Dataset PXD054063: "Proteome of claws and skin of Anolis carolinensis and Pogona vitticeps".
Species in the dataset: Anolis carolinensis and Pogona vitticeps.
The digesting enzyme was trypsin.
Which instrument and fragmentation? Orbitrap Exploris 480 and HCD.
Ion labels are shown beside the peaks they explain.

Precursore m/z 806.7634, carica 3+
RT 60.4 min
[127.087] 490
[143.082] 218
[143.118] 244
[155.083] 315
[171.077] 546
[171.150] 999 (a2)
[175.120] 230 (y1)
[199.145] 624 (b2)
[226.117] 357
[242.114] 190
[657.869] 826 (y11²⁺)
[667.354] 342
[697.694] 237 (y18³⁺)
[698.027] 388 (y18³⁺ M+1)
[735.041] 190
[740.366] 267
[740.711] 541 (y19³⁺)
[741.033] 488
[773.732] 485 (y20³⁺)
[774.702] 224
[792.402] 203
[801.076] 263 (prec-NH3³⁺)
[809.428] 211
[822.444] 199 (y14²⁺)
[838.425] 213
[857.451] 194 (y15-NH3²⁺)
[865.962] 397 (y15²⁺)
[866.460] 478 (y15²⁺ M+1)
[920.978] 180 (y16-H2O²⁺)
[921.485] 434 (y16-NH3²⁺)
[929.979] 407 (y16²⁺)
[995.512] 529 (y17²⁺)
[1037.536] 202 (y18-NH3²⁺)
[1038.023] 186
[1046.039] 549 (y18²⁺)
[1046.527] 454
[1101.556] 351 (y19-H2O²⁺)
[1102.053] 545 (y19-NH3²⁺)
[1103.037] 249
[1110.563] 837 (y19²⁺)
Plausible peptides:
- VVETMQSTLDAEIRSRNEALR 0.90
Modified residues: none; Elemental formula: C99H172N32O36S; Monoisotopic mass: 2417.2333 Da; Error: +14.5 ppm; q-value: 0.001; Protein match: Myosin-4-like (LOC110075058, A0ABM5FMB9); Observed mass: 2417.268 Da